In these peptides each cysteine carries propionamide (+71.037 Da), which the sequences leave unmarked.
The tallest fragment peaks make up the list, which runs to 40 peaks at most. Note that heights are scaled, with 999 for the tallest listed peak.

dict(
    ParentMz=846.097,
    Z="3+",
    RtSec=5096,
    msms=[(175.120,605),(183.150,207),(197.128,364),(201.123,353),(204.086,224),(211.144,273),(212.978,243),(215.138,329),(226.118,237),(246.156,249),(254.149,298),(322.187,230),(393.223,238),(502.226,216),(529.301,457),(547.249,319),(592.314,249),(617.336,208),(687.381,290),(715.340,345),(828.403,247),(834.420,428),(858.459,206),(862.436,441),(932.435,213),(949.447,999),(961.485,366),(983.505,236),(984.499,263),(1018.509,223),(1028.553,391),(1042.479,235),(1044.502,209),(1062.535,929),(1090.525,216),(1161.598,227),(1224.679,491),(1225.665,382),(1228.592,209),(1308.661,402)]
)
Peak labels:
m/z 175.120: y1
m/z 322.187: y2
m/z 393.223: y3
m/z 592.314: y5
m/z 834.420: y7
m/z 949.447: y8
m/z 1062.535: y9
m/z 1161.598: y10
m/z 1308.661: y11
m/z 547.249: b5
m/z 715.340: b7-H2O
m/z 183.150: int(PL-CO)
m/z 211.144: int(PL)
Call: EGFNVSVVADPLFVLDNQAQAFR
How sure: 0.90
Also possible: none
Chemical formula: C115H174N30O35
Observed mass: 2535.269 Da

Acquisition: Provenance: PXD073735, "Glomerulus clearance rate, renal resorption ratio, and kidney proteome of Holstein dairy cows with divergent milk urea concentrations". Organism: Bos taurus. Sample conditions: strain: German Holstein; material: kidney cortex and medulla; medium: total mixed ration, 15% crude protein. Protease for the digest: trypsin. The mass spectrometer used for acquisition was Q Exactive HF.